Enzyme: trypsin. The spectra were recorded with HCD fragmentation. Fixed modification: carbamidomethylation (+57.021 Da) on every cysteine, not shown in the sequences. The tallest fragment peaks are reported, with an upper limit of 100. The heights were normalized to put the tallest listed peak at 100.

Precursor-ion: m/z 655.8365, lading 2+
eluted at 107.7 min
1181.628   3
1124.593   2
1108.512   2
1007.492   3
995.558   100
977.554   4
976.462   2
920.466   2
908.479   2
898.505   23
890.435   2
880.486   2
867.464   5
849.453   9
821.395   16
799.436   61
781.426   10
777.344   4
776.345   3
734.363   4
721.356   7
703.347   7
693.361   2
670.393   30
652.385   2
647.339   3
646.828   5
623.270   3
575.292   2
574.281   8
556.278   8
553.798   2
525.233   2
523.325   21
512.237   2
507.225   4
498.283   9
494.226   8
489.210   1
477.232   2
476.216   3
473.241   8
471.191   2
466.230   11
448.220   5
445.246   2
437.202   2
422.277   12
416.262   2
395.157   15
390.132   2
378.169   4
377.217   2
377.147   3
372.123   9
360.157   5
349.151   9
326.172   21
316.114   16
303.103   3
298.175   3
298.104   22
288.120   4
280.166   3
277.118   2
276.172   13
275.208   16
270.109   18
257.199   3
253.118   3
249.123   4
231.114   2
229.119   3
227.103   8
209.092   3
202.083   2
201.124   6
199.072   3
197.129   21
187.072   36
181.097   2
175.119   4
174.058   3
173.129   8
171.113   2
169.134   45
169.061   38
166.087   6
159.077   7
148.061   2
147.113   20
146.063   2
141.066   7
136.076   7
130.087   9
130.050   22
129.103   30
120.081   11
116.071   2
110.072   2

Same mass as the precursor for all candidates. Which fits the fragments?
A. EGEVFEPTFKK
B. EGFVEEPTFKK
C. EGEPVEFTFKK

Candidate C. Matched b and y ions per candidate: 10 for A, 7 for B and 14 for C.

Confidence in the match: 0.99
Peak labels:
- imm(F), 120.081
- y1-H2O, 129.103
- y1-NH3, 130.087
- y1, 147.113
- a2, 159.077
- b2-H2O, 169.061
- internal-PV-CO, 169.134
- b2, 187.072
- internal-PV, 197.129
- internal-VE-CO, 201.124
- internal-EP-H2O, 209.092
- internal-EP, 227.103
- internal-VE, 229.119
- internal-FT-H2O, 231.114
- internal-FT, 249.123
- y2-H2O, 257.199
- y2, 275.208
- internal-FK, 276.172
- internal-EF, 277.118
- a3, 288.120
- b3-H2O, 298.104
- b3, 316.114
- internal-EPV, 326.172
- internal-EFT-H2O, 360.157
- internal-TFK, 377.217
- internal-EFT, 378.169
- b4-H2O, 395.157
- y3, 422.277
- internal-PVEF, 473.241
- internal-VEFT, 477.232
- b5-H2O, 494.226
- y8(2+), 498.283
- b5, 512.237
- y4, 523.325
- internal-EFTF, 525.233
- y9-H2O(2+), 553.798
- b6-H2O, 623.270
- precursor-H2O(2+), 646.828
- y5-H2O, 652.385
- y5, 670.393
- internal-PVEFTF, 721.356
- y6-H2O, 781.426
- y6, 799.436
- y7-H2O, 880.486
- y7, 898.505
- y8-H2O, 977.554
- y8, 995.558
- y9, 1124.593
- y10, 1181.628